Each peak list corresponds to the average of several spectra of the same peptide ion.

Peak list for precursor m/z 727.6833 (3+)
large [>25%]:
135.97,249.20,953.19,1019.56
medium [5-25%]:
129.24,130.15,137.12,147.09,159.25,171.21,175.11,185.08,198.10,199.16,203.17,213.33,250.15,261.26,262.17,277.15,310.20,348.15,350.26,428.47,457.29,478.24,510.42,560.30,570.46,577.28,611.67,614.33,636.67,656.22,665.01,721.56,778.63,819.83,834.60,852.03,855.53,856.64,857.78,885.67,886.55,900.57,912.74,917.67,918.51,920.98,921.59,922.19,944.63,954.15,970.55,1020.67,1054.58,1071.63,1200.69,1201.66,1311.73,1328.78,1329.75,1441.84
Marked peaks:
* 147.09 = y1 +K
* 310.20 = y2 +Y
* 457.29 = y3 +F
* 570.46 = y4 +L
* 855.53 = y6 +ER
* 428.47 = y6++
* 970.55 = y7 +D
* 1071.63 = y8 +T
* 1200.69 = y9 +E
* 1328.78 = y10 +Q
* 665.01 = y10++
* 1441.84 = y11 +L
* 721.56 = y11++
* 778.63 = y12++ +N
* 852.03 = y13++ +M[Oxidation]
* 917.67 = y14++ +M
* 953.19 = y15++ +A
* 277.15 = b2 +YI
* 348.15 = b3 +A
* 129.24 = y1-H2O
* 1054.58 = y8-NH3
* 1311.73 = y10-NH3
* 249.20 = a2
* 135.97 = imm Y
* 856.64 = y6 M+1
* 1201.66 = y9 M+1
* 1329.75 = y10 M+1
Putative peptide: YIAMM[Oxidation]NLQETDERLFYK (75%); alternatively YIAM[Oxidation]MNLQETDERLFYK (25%)
The doubt is over which residue is modified.
Organism: Zea mays

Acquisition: This one is from Zea mays. Ions fragmented via HCD. Fragment m/z values are accurate only to about 0.5.